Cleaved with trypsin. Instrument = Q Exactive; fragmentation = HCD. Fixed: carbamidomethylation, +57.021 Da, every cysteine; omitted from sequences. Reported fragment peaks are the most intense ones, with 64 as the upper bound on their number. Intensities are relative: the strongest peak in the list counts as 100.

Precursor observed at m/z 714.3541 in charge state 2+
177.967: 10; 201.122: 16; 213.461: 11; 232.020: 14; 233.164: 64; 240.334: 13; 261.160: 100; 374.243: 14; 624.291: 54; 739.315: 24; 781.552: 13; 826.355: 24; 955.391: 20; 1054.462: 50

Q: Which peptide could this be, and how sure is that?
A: LFIVESN(deam)SSSSTR
Match confidence: very strong, 99%
Not ruled out: n/a

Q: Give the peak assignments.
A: {"261.160": "b2+", "233.164": "a2+", "624.291": "y6+", "1054.462": "y10+", "826.355": "y8+", "739.315": "y7+", "955.391": "y9+", "374.243": "b3+"}